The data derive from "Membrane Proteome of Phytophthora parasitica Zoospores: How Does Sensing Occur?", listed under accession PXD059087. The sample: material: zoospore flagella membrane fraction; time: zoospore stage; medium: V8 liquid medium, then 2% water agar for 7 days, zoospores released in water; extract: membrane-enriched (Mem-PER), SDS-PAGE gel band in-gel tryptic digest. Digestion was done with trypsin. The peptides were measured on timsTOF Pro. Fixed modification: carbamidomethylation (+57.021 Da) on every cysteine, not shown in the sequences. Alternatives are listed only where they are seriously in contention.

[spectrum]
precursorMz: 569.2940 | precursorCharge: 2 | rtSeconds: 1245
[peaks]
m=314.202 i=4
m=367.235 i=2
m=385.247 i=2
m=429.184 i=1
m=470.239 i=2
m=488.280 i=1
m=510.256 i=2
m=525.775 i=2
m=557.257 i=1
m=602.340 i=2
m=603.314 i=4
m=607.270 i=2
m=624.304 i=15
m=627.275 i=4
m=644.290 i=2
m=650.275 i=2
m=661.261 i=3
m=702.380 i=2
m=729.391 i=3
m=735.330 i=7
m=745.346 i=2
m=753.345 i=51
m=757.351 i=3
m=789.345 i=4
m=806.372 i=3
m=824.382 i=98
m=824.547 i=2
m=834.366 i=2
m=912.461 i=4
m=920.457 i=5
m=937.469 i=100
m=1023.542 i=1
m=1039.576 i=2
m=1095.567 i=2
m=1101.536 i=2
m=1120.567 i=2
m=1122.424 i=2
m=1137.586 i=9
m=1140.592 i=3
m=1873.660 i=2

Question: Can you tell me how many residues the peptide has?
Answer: It has 10 residues.

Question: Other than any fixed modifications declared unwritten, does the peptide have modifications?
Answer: No reportable modification.

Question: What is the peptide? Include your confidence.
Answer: SLLAENESFK
Match probability: 0.99

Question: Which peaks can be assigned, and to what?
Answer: b3 (314.202), b4-H2O (367.235), b4 (385.247), y4 (510.256), y9++ (525.775), y5-NH3 (607.270), y5 (624.304), y6-H2O (735.330), y6 (753.345), y7-H2O (806.372), y7 (824.382), y8 (937.469), prec (1137.586)

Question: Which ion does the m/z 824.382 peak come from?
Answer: The ion y7 accounts for m/z 824.382: the last 7 residues (AENESFK), charge 1+.

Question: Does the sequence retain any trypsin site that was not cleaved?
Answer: None were missed.

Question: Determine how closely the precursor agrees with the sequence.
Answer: Error in ppm: +1.8 (calculated m/z 569.2930).